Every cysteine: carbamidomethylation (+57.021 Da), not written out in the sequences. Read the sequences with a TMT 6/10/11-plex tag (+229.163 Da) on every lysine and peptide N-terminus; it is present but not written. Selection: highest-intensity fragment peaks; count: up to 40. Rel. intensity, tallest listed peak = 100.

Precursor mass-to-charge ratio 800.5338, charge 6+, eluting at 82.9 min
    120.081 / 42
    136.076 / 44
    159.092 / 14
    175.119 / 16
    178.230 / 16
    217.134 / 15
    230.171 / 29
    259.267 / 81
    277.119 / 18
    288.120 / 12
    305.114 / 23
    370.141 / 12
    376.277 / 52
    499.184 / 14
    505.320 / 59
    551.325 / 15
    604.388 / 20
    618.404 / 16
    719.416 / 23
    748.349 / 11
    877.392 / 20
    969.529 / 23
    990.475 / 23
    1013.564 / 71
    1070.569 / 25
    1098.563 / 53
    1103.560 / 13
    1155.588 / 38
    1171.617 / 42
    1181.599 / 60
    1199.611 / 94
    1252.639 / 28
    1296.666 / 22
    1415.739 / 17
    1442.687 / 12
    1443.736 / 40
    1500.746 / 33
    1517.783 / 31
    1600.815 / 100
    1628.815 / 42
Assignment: DRPIEEETPFGQFEFDDDEEIRAPYDSEDSYQDVEK, good, 90%
Modifications: only the fixed ones
Formula: C204[13C]8H307N47[15N]2O78
Theoretical neutral mass: 4797.1772 Da
Precursor mass error: -3.8 ppm
Bond coverage: 11 of 35
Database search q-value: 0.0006
Protein match: Uncharacterized protein YteA (yteA, P42408)
Location: 127-162
Protein's organism: Bacillus subtilis
Matched peaks: a12 1600.82; b8 1199.61; b8-H2O 1181.60; y2 505.32; b7 1098.56; y1 376.28; immonium Y 136.08; immonium F 120.08; a8 1171.62; b12 1628.82; b10 1443.74; b11 1500.75; cleaved tag 230.17; a7 1070.57; y4 719.42; b6 969.53; b9 1296.67; y3 604.39; int(FE) 277.12; a10 1415.74

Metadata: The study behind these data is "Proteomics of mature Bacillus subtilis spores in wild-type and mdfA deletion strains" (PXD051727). Material from Bacillus subtilis PY79 was analysed. The sample: strain: PY79; material: mature spores; extract: high pH reversed-phase peptide fraction; fraction: 1. Digest: trypsin. Instrument: Orbitrap Fusion.